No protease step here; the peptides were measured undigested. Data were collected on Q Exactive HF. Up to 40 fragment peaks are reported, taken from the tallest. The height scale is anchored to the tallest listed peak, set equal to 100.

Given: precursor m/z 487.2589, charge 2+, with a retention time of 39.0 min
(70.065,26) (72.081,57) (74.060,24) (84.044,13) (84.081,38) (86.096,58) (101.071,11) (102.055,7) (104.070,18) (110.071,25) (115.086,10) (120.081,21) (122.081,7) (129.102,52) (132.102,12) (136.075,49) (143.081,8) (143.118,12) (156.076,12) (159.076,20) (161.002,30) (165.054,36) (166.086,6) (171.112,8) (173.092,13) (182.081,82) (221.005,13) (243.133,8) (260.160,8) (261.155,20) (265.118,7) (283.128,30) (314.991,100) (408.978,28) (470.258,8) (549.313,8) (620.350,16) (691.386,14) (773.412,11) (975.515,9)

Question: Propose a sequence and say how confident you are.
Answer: VAQHLAATY - high, 99%

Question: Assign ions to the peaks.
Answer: 182.081 y1, 283.128 y2, 171.112 b2, 549.313 b5, 620.350 b6, 691.386 b7, 265.118 y2-H2O, 143.118 a2, 72.081 imm V, 74.060 imm T, 84.044 imm Q-NH3, 86.096 imm L/I, 101.071 imm Q, 110.071 imm H, 136.075 imm Y

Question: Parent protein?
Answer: Glycerol-3-phosphate dehydrogenase, mitochondrial (GPD2, P43304, Homo sapiens), residues 493 to 501.

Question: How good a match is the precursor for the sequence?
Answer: theoretical_mz=487.2587; error=+0.4 ppm.